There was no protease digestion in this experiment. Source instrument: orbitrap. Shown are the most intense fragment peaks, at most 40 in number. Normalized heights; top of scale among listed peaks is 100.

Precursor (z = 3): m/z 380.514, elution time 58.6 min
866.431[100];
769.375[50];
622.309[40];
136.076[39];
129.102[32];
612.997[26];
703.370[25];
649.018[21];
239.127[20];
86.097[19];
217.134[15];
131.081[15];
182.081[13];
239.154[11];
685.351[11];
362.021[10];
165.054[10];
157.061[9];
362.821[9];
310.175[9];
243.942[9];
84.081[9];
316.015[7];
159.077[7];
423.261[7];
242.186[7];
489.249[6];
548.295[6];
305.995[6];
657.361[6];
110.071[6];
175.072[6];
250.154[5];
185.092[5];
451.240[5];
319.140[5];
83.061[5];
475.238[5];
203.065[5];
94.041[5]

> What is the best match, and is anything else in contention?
{"ASDPFFRHY": 0.99}

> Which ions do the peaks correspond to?
ion	m/z
y1	182.081
y2	319.140
y3	475.238
y4	622.309
y5	769.375
y6	866.431
b2	159.077
a2	131.081
int. SD-CO	175.072
int. SD	203.065
int. PFFR	548.295
H immonium	110.071
Y immonium	136.076

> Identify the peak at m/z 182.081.
m/z 182.081: y1, the last residue (Y), charge 1+.

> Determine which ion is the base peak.
That peak, m/z 866.431, is y6: the last 6 residues (PFFRHY), charge 1+.

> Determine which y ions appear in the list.
y1, y2, y3, y4, y5 and y6.